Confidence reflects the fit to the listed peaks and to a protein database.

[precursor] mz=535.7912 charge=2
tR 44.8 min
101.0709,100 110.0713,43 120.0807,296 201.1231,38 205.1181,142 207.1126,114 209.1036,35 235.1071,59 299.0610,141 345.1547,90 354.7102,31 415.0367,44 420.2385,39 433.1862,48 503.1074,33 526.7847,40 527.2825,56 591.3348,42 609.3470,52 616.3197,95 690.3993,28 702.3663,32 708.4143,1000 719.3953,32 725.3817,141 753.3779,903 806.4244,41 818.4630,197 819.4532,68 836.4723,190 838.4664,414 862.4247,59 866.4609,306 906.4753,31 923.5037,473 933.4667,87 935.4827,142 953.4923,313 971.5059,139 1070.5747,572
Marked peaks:
* 101.0709 = imm. Q
* 110.0713 = imm. H
* 120.0807 = imm. F
* 201.1231 = IS internal
* 205.1181 = y2+
* 207.1126 = a2+
* 235.1071 = b2+
* 345.1547 = b3-H2O+
* 354.7102 = y6++
* 526.7847 = p-H2O++
* 591.3348 = PRHIS internal
* 616.3197 = b5+
* 690.3993 = y6-H2O+
* 708.4143 = y6+
* 725.3817 = a6+
* 753.3779 = b6+
* 818.4630 = y7-H2O+
* 819.4532 = y7-NH3+
* 836.4723 = y7+
* 838.4664 = a7+
* 866.4609 = b7+
* 906.4753 = y8-NH3+
* 923.5037 = y8+
* 935.4827 = b8-H2O+
* 953.4923 = b8+
* 1070.5747 = p+
Hits:
1. FSQPRHISV [0.99]
Molecular formula: C48H75N15O13 | Error: +0.9 ppm | Share of listed intensity explained: 88% | Bonds covered: 7 of 8 | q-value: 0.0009 | Observed mass: 1069.568 Da

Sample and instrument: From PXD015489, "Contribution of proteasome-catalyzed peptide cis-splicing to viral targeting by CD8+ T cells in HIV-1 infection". Source organism: Homo sapiens. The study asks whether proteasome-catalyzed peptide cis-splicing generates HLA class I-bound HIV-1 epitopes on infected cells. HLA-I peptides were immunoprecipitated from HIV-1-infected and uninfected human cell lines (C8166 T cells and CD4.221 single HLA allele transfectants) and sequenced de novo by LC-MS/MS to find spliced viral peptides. Cells lysed, HLA-I complexes immunoprecipitated with W6/32, peptides acid-eluted, RP-HPLC fractionated (odd/even pools without beta2-microglobulin), label-free LC-MS/MS on Orbitrap Fusion Lumos with de novo sequencing. Sample conditions: strain: CD4.221 HLA-C*03:03 transfectant; material: B cell line cells; treatment: HIV-1 NL4-3 infection; extract: HLA class I-bound peptides (W6/32 immunoprecipitation). The experiment did not involve protease digestion of the sample. Instrument of acquisition: Orbitrap Fusion Lumos.